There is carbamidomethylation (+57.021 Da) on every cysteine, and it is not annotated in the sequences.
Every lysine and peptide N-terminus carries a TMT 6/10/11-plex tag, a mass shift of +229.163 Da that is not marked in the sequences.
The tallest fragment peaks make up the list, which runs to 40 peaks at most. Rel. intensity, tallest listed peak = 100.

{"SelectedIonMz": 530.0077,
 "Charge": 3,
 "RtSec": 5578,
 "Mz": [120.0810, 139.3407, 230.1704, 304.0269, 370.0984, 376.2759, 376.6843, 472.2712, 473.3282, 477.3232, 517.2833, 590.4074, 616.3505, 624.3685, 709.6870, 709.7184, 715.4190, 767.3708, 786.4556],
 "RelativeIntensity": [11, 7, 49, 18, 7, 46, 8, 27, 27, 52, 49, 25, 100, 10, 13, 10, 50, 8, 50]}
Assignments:
- y1, 376.2759
- y2, 477.3232
- y3, 590.4074
- b3, 517.2833
- b4, 616.3505
- b5, 715.4190
- b6, 786.4556
- intact tag, 230.1704
Top candidate: SEAVVAVLLTK
Confidence: confident
Other possibilities: none close
Molecular formula: C67[13C]8H132N14[15N]2O20 | Calculated monoisotopic mass: 1587.0013 Da | Intensity explained: 74% | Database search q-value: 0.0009 | From protein: Fatty acid synthase (Fasn, P19096) | Position in protein: 225-235 | Species: Mus musculus

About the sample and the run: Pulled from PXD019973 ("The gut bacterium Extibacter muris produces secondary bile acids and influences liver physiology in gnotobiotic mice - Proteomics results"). This sample is of Mus musculus origin. The proteins had been digested by trypsin. The peptides were measured on Q Exactive HF.